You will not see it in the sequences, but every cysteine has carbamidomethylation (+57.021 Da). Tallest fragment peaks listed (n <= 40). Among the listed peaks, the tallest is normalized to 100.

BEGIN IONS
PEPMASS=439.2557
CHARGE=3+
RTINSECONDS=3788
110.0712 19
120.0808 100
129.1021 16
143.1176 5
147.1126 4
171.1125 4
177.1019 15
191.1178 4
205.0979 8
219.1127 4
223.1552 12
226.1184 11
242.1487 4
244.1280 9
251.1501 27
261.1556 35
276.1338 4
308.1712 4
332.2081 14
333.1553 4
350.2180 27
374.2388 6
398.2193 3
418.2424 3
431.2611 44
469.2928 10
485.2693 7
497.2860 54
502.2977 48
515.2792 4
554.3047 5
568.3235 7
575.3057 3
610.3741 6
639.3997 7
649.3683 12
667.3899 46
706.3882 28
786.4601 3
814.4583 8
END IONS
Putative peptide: HLVFLGFAGINK
Est. probability: 99%
PTMs: none
Chemical formula: C64H98N16O14
Cleavages seen: 10 of 11
Neutral mass: 1314.745 Da
Identified fragments: F immonium at 120.0808, b4 at 497.2860, y5 at 502.2977, b6 at 667.3899, y4 at 431.2611, y2 at 261.1556, y7 at 706.3882, b2 at 251.1501, b3 at 350.2180, H immonium at 110.0712, y1-18 at 129.1021, internal-GF-28 at 177.1019, b3-18 at 332.2081, a2 at 223.1552, y6 at 649.3683, a4 at 469.2928, y2-17 at 244.1280, internal-GF at 205.0979, b7 at 814.4583, a6 at 639.3997, y5-17 at 485.2693, y3 at 374.2388, b5 at 610.3741, internal-LG-28 at 143.1176, internal-GFA at 276.1338, y1 at 147.1126, internal-GFAG at 333.1553, internal-LG at 171.1125, internal-FA-28 at 191.1178, internal-AGI at 242.1487, internal-FA at 219.1127, a7 at 786.4601

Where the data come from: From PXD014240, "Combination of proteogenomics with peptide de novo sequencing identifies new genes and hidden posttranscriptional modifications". The sample is from Sordaria macrospora. Experimental condition: strain: R19027 (wild type); genotype: wild type; genome: PRJNA391581; material: mycelium; time: 7 days; medium: BMM liquid medium; method: trypsin digestion, pH 8. The enzyme used for digestion was trypsin.